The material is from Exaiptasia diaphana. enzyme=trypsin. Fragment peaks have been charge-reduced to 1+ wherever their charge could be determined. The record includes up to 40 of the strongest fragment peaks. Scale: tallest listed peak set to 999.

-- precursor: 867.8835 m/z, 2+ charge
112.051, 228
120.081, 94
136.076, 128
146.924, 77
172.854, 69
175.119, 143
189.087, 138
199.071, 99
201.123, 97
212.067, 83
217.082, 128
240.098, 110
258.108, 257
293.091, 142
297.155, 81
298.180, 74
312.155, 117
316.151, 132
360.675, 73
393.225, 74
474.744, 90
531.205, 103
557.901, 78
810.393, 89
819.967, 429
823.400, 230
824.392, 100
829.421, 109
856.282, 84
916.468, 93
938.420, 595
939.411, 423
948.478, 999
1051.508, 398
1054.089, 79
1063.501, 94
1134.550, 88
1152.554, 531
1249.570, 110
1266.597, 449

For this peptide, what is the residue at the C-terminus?
Residue: arginine (R).

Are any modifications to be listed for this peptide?
Yes, list phosphorylation on S3.

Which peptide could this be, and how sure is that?
  TSS[Phospho]INTIDSLDDFAR | fairly high
  TS[Phospho]SINTIDSLDDFAR | very low
Positional isomers that this scan does not fully resolve.

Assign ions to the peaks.
y1 175.119, y3 393.225, y7 823.400, y8 938.420, y9 1051.508, y10 1152.554, y11 1266.597, b2 189.087, y10-H2O 1134.550, y11-NH3 1249.570, b3-H3PO4 258.108, int SL 201.123, int IDS 316.151, immonium F 120.081

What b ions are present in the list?
b2.

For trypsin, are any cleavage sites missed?
Missed sites: 0.

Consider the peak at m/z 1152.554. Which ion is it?
m/z 1152.554 is due to y10, that is, the last 10 residues (TIDSLDDFAR), charge 1+.

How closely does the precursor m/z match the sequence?
The error is +0.9 ppm relative to the theoretical m/z of 867.8827.